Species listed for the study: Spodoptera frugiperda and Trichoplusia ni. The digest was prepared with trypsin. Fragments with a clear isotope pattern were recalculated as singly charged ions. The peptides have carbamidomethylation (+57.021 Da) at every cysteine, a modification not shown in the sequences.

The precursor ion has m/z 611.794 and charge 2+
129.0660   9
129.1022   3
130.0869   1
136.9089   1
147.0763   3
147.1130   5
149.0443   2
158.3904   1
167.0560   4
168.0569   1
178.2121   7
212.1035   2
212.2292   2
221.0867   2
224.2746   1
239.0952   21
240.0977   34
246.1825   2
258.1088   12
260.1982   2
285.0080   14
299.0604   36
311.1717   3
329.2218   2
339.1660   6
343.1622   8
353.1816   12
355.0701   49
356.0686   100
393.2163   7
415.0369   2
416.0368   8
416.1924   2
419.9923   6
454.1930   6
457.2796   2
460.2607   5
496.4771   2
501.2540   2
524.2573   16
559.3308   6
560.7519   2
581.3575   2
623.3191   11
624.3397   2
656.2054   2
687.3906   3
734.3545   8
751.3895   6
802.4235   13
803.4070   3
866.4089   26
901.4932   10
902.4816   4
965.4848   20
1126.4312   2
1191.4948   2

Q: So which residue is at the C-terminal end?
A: K, lysine.

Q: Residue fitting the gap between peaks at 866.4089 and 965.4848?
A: Delta = 99.0759; match: valine (V) (residue mass 99.0684).

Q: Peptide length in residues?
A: 10 amino acid residues.

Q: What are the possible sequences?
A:
1) EQVDQVMM[+15.9949]VK - fairly confident

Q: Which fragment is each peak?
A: y1-H2O = 129.10 | y1-NH3 = 130.09 | y1 = 147.11 | b2-H2O = 240.10 | y2 = 246.18 | b2 = 258.11 | b3-H2O = 339.17 | QVD internal = 343.16 | y3 = 393.22 | b4-H2O = 454.19 | y4-CH4SO = 460.26 | y4 = 524.26 | y5-CH4SO = 559.33 | y5 = 623.32 | y6-CH4SO = 687.39 | y6-NH3 = 734.35 | y6 = 751.39 | y7 = 866.41 | y8 = 965.48

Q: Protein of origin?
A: Lon protease homolog, mitochondrial (LOC113493795, A0A7E5VH18, Trichoplusia ni), residues 269 to 278.

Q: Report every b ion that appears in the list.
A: b2.

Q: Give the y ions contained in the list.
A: y1, y2, y3, y4, y5, y6, y7 and y8.